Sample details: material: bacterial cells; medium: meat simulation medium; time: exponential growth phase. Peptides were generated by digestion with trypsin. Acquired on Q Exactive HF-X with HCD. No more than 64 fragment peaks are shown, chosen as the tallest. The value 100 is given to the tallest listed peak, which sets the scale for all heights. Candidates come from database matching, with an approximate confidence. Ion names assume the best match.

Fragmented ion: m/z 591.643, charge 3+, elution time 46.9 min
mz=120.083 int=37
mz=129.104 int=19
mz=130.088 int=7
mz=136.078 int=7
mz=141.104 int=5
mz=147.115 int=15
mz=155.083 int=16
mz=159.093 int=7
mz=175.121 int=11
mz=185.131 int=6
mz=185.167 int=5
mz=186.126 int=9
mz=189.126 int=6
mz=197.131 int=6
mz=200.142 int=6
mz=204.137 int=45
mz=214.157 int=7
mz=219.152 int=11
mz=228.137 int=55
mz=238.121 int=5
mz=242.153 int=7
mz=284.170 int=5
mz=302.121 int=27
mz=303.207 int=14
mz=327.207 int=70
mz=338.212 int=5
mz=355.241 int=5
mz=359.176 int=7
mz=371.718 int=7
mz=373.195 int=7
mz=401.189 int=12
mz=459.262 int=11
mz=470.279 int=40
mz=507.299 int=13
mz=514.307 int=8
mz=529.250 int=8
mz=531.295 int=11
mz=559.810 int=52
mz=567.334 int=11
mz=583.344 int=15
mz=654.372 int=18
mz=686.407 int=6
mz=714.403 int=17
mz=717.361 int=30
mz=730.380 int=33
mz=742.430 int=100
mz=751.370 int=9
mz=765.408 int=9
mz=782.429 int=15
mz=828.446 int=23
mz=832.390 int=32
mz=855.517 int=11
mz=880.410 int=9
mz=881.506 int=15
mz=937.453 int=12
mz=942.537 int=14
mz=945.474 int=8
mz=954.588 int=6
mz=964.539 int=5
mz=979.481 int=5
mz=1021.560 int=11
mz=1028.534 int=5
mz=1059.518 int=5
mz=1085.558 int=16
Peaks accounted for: 120.083 is imm(F); 175.121 is y1; 284.170 is b5^2+; 359.176 is internal PFN; 470.279 is b4; 531.295 is y4; 567.334 is b5; 686.407 is a6; 714.403 is b6; 717.361 is y6; 828.446 is b7; 832.390 is y7; 945.474 is y8; 1059.518 is y9
Candidates:
1. RLAEPFNLDGENIER (firm)
Modified residues: none
Backbone bonds with an ion: 8 of 14
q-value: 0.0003
Source protein: RNA polymerase sigma factor SigA (rpoD, A0AB35G0F0)
Organism: Leuconostoc gelidum
Observed mass: 1771.907 Da
Order not fixed by the main ion series: R1-E4, G10-E11, N12-E14
Likely also present: QLLVSEPELR, charge 2, m/z 592.35; its peaks: 242.153 is b2; 355.241 is b3; 514.307 is y4; 730.380 is y6; 942.537 is y8